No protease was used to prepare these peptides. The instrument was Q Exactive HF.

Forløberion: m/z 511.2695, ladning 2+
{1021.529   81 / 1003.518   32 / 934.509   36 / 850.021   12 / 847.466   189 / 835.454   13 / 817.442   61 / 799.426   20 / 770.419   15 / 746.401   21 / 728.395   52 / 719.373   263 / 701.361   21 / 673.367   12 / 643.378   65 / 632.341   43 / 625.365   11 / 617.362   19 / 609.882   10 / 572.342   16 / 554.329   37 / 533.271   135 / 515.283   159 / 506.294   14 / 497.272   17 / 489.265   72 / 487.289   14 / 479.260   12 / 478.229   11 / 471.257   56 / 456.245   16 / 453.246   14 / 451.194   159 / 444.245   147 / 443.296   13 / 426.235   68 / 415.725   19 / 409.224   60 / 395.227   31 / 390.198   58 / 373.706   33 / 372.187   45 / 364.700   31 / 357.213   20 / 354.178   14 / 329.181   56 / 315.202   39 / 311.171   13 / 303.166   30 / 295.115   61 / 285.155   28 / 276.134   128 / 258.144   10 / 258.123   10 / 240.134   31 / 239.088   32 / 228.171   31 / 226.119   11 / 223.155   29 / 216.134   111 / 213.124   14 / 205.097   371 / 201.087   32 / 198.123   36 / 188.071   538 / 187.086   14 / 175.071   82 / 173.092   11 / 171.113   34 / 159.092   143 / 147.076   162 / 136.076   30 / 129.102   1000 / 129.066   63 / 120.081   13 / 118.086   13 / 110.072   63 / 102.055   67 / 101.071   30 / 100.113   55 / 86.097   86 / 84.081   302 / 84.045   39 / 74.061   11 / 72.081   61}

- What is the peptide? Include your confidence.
  SSKSVKEAW
Reliability: 99%

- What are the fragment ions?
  [(72.081, "Imm-V"), (84.045, "Imm-E-18"), (84.081, "Imm-K-17"), (102.055, "Imm-E"), (147.076, "a2"), (159.092, "Imm-W"), (175.071, "b2"), (187.086, "y1-18"), (205.097, "y1"), (258.123, "y2-18"), (276.134, "y2"), (285.155, "b3-18"), (303.166, "b3"), (311.171, "internal KEA-18"), (315.202, "internal KSV"), (329.181, "internal KEA"), (357.213, "internal VKE"), (364.700, "b7-18^2"), (372.187, "b4-18"), (373.706, "b7^2"), (390.198, "b4"), (409.224, "b8^2"), (415.725, "y7-17^2"), (443.296, "internal KSVK"), (444.245, "internal SVKE"), (471.257, "b5-18"), (489.265, "b5"), (533.271, "y4"), (617.362, "b6"), (632.341, "y5"), (701.361, "y6-18"), (719.373, "y6"), (728.395, "b7-18"), (746.401, "b7"), (799.426, "b8-18"), (817.442, "b8"), (847.466, "y7"), (1021.529, "precursor")]

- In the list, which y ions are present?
  y1, y2, y4, y5, y6 and y7.

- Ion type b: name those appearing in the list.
  b2, b3, b4, b5, b6, b7 and b8.

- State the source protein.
  Phosphatidylinositol 4-phosphate 3-kinase C2 domain-containing subunit alpha (PIK3C2A, O00443), residues 672 to 680.

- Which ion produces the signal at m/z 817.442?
  What appears at m/z 817.442 is b8, namely the first 8 residues (SSKSVKEA), charge 1+.